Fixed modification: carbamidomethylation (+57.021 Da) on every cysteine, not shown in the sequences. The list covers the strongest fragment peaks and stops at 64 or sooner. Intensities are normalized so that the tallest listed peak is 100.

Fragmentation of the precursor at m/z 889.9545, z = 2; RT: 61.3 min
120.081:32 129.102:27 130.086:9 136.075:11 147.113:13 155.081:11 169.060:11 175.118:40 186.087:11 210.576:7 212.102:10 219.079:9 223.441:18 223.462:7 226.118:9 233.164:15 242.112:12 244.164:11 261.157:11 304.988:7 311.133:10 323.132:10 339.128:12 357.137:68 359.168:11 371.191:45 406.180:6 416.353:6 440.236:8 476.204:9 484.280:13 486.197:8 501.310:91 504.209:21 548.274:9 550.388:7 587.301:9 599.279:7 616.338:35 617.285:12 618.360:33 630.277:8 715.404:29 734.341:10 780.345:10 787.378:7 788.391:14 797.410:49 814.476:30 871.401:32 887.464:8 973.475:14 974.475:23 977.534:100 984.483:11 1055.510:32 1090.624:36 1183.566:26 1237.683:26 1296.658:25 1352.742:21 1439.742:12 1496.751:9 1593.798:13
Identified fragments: 147.11 -> y1 +K, 244.16 -> y2 +P, 501.31 -> y4 +TR, 616.34 -> y5 +D, 715.40 -> y6 +V, 814.48 -> y7 +V, 977.53 -> y8 +Y, 1090.62 -> y9 +I, 1237.68 -> y10 +F, 1439.74 -> y12 +SD, 1496.75 -> y13 +G, 1593.80 -> y14 +P, 797.41 -> y14²⁺, 186.09 -> b2 +AN, 129.10 -> y1-H2O, 130.09 -> y1-NH3, 484.28 -> y4-NH3, 169.06 -> b2-NH3, 323.13 -> b4-NH3, 155.08 -> int PG, 212.10 -> int NP, 233.16 -> int FI-CO, 242.11 -> int PGS, 261.16 -> int FI, 357.14 -> int PGSD, 504.21 -> int PGSDF, 617.29 -> int PGSDFI, 120.08 -> imm F, 136.08 -> imm Y
What it could be:
1. ANPGSDFIYVVDTRPK (99%)
PTMs: none
Precursor error: -3.1 ppm
Bonds covered: 12 of 15
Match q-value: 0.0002
Measured neutral mass: 1777.894 Da
Order not shown by the fragments: A1-N2, S5-D6, T13-R14

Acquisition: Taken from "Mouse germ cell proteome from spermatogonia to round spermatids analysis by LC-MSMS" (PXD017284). The sample derives from Mus musculus. Sample details: material: male germ cells; fraction: fraction 3. Digestion of the proteins employed trypsin. Fragmentation by HCD; spectra measured on Q Exactive HF.